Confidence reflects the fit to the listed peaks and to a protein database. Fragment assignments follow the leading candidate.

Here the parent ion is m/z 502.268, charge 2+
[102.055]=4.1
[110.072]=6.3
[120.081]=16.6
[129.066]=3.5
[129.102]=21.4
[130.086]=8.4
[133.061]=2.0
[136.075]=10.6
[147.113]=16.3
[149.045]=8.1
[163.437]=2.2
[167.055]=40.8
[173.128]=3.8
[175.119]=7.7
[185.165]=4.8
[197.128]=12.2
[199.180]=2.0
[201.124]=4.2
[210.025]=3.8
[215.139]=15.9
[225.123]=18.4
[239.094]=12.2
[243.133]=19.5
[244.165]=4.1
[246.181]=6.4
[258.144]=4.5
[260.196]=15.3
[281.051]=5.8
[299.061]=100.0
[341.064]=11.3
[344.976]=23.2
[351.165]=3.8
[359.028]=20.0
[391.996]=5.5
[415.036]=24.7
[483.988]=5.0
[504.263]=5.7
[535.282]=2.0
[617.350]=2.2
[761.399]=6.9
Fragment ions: 147.113 y1 | 246.181 y2 | 504.263 y4 | 617.350 y5 | 761.399 y7 | 243.133 b2 | 129.102 y1-H2O | 130.086 y1-NH3 | 225.123 b2-H2O | 102.055 a1 | 215.139 a2 | 258.144 internal LGS
Top hit: ELGSIEEVK
ID confidence: 99%
Other contenders: none
Formula: C43H74N10O17
Calculated mass: 1002.5233 Da
Bonds covered: 5 of 8
Order not fixed by the main ion series: E1-L2, G3-S4

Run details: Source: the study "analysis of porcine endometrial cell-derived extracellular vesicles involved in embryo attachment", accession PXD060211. Species sampled: Sus scrofa domesticus. Recorded for this sample: strain: primary endometrial cells; material: extracellular vesicles from cell culture medium; medium: DMEM without fetal bovine serum. Digestion: trypsin. Analysis was carried out on Q Exactive.